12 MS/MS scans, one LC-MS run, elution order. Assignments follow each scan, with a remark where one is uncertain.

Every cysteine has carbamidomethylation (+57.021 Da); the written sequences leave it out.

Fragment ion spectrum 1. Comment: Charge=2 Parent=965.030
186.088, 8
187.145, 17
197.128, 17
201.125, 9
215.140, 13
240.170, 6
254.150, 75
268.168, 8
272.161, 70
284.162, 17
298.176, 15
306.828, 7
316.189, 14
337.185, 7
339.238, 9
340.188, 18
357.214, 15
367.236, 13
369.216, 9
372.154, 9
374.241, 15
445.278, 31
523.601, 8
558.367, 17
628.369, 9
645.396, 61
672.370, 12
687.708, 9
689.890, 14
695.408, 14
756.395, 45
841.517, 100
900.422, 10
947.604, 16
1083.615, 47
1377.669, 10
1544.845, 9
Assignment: not identified
Precursor neutral mass: 1928.045 Da

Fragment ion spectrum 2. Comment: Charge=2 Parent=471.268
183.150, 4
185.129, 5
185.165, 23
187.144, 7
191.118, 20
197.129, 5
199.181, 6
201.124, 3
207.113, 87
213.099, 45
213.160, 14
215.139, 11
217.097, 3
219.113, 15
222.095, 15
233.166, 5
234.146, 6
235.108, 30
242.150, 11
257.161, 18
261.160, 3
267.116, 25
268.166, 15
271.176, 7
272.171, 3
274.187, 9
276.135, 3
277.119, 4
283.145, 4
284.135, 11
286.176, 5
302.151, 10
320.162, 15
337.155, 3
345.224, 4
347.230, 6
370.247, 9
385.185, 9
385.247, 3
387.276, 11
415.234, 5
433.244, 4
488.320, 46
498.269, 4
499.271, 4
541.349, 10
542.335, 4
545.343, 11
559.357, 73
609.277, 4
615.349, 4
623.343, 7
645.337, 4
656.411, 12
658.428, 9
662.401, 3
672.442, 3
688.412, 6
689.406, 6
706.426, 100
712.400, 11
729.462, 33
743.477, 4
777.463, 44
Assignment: no peptide assigned
Precursor neutral mass: 940.521 Da

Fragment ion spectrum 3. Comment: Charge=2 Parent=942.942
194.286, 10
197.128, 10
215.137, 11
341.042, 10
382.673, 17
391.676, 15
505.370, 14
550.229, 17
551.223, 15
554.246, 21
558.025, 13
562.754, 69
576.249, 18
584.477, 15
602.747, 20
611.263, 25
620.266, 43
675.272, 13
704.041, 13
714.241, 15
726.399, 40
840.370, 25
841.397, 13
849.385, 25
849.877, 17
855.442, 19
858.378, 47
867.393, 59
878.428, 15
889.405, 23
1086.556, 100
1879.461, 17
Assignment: unknown
Precursor neutral mass: 1883.869 Da

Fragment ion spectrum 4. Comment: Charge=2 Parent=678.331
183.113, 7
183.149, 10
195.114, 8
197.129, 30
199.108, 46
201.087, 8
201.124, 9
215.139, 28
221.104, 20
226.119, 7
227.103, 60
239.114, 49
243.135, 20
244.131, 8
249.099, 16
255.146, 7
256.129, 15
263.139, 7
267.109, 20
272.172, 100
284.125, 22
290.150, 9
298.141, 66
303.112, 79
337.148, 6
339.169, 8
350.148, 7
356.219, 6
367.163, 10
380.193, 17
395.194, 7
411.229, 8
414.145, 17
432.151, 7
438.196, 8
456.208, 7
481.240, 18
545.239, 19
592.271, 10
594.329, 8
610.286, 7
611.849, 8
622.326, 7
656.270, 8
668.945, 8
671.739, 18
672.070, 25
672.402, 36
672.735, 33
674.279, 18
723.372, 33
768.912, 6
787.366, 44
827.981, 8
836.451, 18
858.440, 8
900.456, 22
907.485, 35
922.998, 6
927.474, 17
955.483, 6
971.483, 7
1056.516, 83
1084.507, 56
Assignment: none found
Precursor neutral mass: 1354.647 Da

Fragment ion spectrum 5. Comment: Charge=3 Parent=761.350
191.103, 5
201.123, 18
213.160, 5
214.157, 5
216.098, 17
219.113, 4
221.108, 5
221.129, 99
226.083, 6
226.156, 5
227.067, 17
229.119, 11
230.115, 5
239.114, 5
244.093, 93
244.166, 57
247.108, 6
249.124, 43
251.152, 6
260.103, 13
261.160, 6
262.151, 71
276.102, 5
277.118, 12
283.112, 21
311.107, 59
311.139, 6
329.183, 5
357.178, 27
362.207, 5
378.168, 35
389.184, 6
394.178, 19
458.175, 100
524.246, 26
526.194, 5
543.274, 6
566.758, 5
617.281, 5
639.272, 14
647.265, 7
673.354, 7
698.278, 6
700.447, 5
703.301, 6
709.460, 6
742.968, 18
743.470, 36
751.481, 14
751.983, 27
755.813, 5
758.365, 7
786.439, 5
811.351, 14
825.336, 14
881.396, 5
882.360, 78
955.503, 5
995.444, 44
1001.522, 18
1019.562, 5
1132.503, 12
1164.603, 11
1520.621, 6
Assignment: no peptide assigned
Precursor neutral mass: 2281.028 Da

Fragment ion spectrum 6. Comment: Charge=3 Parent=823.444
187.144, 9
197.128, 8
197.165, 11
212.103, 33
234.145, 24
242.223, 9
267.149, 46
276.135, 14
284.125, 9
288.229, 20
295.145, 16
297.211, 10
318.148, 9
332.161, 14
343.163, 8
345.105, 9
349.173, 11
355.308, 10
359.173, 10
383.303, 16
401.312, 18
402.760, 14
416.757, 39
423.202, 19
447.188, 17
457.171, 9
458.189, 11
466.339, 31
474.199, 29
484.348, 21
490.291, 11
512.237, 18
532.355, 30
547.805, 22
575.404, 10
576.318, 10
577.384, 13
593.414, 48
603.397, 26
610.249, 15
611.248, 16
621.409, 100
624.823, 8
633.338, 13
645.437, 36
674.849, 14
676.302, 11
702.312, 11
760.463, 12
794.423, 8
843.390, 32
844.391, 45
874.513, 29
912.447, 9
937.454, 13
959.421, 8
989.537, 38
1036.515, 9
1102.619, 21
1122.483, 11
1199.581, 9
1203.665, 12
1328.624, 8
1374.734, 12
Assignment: unknown
Precursor neutral mass: 2467.310 Da

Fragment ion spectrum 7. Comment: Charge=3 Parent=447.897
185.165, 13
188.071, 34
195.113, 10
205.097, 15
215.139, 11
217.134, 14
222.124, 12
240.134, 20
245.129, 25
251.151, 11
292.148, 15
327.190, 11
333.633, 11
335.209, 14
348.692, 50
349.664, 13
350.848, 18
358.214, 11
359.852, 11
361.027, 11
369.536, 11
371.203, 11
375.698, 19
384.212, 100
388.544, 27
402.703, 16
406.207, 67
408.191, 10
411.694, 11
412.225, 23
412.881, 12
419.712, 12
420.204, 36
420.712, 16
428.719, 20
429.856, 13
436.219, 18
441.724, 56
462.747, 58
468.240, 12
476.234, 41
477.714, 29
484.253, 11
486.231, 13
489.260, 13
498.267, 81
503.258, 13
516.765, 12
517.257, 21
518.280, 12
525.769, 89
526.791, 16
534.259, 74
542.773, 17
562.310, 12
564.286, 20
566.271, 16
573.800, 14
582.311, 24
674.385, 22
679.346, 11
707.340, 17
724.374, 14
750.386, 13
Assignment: no confident match
Precursor neutral mass: 1340.669 Da

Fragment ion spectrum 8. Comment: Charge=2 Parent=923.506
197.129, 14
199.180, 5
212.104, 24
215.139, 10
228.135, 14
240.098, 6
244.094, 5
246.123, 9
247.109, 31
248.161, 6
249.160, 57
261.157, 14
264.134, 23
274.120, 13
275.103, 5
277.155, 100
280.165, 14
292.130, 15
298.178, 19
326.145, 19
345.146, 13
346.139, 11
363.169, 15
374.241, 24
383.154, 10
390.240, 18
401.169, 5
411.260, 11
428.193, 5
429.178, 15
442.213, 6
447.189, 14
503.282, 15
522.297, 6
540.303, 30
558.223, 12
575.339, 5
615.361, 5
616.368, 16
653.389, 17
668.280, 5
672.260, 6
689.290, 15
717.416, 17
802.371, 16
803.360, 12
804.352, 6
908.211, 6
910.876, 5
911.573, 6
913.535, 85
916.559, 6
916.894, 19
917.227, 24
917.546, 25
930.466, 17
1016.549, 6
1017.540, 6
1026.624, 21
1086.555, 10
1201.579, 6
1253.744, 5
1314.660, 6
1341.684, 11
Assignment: unknown
Precursor neutral mass: 1844.997 Da

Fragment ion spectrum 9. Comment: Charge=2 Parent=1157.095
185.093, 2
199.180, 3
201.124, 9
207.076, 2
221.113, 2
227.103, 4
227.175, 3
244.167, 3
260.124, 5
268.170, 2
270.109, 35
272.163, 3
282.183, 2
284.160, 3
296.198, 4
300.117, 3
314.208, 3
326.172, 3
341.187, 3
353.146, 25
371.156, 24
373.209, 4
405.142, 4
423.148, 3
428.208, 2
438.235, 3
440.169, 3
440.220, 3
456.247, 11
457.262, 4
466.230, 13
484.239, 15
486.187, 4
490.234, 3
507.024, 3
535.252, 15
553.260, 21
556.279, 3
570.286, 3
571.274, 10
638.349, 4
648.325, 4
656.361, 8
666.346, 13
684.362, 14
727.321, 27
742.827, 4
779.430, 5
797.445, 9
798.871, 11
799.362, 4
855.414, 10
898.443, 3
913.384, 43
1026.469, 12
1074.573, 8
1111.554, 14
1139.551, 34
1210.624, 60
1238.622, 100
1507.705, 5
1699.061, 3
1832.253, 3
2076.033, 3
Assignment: unknown
Precursor neutral mass: 2312.175 Da

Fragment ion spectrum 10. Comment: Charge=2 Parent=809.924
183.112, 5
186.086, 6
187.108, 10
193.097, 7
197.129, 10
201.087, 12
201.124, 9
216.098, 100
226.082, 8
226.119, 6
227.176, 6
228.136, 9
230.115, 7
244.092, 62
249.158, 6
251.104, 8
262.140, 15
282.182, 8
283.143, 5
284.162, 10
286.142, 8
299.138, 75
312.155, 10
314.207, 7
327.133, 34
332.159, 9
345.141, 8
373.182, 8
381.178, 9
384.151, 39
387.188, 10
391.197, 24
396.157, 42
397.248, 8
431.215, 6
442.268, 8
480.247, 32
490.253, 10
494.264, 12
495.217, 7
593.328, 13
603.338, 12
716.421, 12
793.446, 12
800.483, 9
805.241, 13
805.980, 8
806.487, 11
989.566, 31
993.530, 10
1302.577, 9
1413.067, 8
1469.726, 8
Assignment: YYSVIYNLIDEVK [fairly high]
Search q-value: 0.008
Precursor neutral mass: 1617.833 Da
Matched peaks:
  490.25 y4
  603.34 y5
  716.42 y6
  993.53 y8
  327.13 b2
  396.16 b3-H2O
  299.14 a2
  391.20 internal IYN

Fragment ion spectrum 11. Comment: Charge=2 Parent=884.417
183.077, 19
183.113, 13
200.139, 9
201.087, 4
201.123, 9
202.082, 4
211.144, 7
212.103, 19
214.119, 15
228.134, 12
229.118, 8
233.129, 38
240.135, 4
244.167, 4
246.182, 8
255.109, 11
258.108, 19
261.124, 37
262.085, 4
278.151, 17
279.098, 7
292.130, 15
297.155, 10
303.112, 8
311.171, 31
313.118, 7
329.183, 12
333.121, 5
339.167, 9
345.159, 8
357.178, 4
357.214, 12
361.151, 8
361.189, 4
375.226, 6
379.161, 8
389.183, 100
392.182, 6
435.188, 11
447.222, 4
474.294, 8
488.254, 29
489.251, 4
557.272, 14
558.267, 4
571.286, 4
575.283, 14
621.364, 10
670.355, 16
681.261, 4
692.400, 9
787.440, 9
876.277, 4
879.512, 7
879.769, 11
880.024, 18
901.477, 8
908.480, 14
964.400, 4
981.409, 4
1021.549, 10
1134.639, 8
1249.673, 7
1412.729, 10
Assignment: unknown
Precursor neutral mass: 1766.819 Da

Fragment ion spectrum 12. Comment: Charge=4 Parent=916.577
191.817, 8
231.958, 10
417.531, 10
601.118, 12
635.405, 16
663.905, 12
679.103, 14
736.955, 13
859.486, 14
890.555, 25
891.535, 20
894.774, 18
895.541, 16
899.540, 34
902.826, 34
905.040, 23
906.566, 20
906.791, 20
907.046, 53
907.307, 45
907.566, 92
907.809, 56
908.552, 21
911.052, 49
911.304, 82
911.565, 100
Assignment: unidentified
Precursor neutral mass: 3662.279 Da

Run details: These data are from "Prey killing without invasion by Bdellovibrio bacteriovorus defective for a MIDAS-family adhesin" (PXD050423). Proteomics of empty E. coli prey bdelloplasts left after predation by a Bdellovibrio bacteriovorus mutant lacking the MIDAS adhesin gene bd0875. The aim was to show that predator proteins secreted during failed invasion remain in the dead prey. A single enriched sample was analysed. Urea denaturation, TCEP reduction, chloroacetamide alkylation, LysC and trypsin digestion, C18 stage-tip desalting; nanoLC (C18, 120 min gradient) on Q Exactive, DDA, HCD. Sample details: organism: Escherichia coli prey with Bdellovibrio bacteriovorus predator; strain: B. bacteriovorus HD100 Δbd0875 on E. coli S17-1; material: empty bdelloplasts enriched by Percoll gradient; genotype: predator deletion of bd0875 (MIDAS adhesin). The proteins were cleaved with trypsin. Note that the data were acquired on Q Exactive with HCD fragmentation.